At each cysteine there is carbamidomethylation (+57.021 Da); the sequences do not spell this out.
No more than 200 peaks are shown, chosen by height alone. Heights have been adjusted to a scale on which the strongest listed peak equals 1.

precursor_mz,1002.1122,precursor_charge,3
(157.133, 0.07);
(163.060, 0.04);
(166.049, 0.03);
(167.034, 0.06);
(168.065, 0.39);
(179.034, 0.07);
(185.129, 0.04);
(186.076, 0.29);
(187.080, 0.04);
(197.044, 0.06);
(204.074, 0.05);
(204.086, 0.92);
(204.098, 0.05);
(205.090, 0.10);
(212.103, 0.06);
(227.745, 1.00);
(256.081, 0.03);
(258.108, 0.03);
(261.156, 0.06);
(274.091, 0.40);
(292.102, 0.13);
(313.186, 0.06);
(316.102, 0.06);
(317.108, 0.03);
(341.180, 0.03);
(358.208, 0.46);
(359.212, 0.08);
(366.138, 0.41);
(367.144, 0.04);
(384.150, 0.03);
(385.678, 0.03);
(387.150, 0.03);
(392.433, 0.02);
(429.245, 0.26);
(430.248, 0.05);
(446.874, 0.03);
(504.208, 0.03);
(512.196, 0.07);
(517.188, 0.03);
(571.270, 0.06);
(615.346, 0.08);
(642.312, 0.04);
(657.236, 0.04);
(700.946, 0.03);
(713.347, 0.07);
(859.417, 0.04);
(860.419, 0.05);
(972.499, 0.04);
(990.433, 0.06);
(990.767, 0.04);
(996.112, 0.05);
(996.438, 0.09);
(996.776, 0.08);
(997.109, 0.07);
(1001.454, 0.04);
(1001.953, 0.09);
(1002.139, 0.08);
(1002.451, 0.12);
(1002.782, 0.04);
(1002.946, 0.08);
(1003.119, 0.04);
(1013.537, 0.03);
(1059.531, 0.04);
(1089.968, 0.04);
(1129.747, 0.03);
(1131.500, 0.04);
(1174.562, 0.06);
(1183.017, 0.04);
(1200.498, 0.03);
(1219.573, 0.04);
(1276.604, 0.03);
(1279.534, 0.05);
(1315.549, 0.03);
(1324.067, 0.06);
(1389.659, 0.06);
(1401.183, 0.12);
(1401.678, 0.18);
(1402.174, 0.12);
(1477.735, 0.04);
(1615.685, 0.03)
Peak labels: 358.21 -> y3, 429.25 -> y4, 996.44 -> p-H2O 3+ 13C, 359.21 -> y3 13C, 615.35 -> y6, 996.78 -> p-H2O 3+ 13C2, 157.13 -> a2, 997.11 -> p-H2O 3+ 13C3, 713.35 -> b7, 1389.66 -> y13, 1174.56 -> y11, 571.27 -> b5, 261.16 -> y2, 313.19 -> b3, 996.11 -> p-H2O 3+, 430.25 -> y4 13C, 1059.53 -> y10, 642.31 -> b6, 972.50 -> y9, 185.13 -> b2, 859.42 -> y8, 1615.69 -> b17, 387.15 -> int QEE, 341.18 -> y3-NH3
What it could be:
  ALQEEAANSADDQSGGANTDSLDESVAPNK: high
Modifications: none
Theoretical neutral mass: 3003.3177 Da
Precursor error: -1.0 ppm
Explained intensity: 24%
Bond coverage: 14 of 29

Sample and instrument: The peptides come from proteins digested with trypsin. Fragmentation by HCD.